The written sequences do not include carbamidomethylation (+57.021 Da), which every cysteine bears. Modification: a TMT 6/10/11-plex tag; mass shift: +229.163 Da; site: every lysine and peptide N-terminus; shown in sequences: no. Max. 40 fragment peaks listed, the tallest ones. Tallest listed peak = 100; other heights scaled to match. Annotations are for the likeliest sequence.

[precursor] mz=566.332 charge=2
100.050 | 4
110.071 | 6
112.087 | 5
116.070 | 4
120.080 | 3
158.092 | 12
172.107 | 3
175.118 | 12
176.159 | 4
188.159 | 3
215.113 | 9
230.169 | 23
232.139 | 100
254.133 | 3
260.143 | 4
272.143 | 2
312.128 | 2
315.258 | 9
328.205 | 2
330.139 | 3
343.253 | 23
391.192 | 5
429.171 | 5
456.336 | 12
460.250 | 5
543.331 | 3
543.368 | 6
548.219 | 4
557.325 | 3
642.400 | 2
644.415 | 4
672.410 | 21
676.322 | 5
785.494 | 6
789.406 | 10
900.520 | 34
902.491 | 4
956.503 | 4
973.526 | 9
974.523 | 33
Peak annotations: 175.118 -> y1; 232.139 -> y2; 460.250 -> y4; 676.322 -> y6; 789.406 -> y7; 343.253 -> b1; 456.336 -> b2; 543.368 -> b3; 672.410 -> b4; 785.494 -> b5; 900.520 -> b6; 158.092 -> y1-NH3; 215.113 -> y2-NH3; 330.139 -> y3-NH3; 315.258 -> a1; 644.415 -> a4; 557.325 -> prec-H2O++; 112.087 -> imm. R-NH3; 230.169 -> tag ion
Potential peptides:
1) LISELDGR (confidence 99%)
PTMs: only the fixed ones | Chemical formula: C46[13C]4H87N12[15N]O16 | Monoisotopic mass: 1130.6498 Da | Matched intensity: 73% | Bond coverage: 7 of 7

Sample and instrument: Taxonomy: Nematostella vectensis. Conditions of this sample: material: decellularized mesoglea (extracellular matrix). Proteolysis: trypsin. The mass spectrometer used for acquisition was Q Exactive.